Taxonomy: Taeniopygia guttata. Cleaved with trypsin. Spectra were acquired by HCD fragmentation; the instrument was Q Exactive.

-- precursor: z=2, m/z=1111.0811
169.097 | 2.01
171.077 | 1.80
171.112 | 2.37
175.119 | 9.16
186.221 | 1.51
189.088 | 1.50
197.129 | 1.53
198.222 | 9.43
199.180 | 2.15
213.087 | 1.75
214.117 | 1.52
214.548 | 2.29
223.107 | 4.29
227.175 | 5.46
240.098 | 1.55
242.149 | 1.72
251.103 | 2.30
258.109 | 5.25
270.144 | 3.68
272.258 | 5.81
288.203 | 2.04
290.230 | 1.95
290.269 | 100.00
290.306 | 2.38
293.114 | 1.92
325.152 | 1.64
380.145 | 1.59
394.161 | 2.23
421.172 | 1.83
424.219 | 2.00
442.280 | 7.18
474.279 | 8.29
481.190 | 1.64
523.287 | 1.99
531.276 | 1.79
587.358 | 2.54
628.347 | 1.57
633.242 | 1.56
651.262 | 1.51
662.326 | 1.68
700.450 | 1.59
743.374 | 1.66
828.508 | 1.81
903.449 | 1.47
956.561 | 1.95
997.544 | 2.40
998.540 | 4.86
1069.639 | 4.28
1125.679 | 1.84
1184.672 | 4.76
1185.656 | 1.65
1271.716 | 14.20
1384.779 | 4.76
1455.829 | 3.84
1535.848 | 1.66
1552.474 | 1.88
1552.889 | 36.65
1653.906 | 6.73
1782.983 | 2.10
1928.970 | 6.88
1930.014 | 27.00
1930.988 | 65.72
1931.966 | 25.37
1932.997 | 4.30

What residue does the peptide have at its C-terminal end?
Arginine [R].

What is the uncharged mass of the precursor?
A neutral mass of 2220.148 Da follows from (m/z − 1.00728) × 2.

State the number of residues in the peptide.
Length: 19 residues.

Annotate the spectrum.
171.077	b2-H2O
175.119	y1
189.088	b2
258.109	b3-H2O
270.144	internal TPA
288.203	y2
380.145	internal SYE
394.161	internal YET
421.172	b4-H2O
474.279	y3
481.190	internal TSYE
587.358	y4
651.262	b6-H2O
700.450	y5
828.508	y6
956.561	y7
1069.639	y8
1184.672	y9
1271.716	y10
1384.779	y11
1455.829	y12
1535.848	y13-NH3
1552.889	y13
1653.906	y14
1782.983	y15

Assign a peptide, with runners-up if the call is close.
STSYETPALSDLQQLLWLR, 0.99

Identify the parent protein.
Dual specificity protein phosphatase 13-like (LOC100220302, H0Z883), residues 57 to 75.